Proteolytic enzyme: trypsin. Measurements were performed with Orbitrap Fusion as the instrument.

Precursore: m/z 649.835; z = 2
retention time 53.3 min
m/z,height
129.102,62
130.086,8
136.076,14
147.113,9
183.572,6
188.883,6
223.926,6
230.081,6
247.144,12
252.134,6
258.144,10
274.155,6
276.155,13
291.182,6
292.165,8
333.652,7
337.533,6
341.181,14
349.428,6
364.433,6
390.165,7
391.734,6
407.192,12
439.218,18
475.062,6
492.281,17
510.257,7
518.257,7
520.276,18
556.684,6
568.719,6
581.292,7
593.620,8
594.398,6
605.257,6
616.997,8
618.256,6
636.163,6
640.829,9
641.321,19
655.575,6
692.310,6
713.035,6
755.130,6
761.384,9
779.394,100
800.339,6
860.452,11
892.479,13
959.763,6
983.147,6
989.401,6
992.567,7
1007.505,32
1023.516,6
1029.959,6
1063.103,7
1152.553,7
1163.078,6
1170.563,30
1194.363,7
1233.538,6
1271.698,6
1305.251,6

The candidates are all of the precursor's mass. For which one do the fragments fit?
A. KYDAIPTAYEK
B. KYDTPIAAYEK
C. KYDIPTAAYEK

Answer: C (KYDIPTAAYEK). Totals of matched b and y ions: 12 for A, 13 for B and 15 for C.

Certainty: firm
Explained peaks: 129.10 y1-H2O, 130.09 y1-NH3, 136.08 Imm-Y, 147.11 y1, 258.14 y2-H2O, 274.16 b2-H2O, 276.16 y2, 292.17 b2, 341.18 internal PTAA, 390.17 b3-NH3, 407.19 b3, 439.22 y3, 492.28 a4, 510.26 y4, 520.28 b4, 581.29 y5, 640.83 parent-H2O²⁺, 641.32 parent-NH3²⁺, 761.38 y7-H2O, 779.39 y7, 860.45 b8, 892.48 y8, 1007.51 y9, 1023.52 b9, 1152.55 b10, 1170.56 y10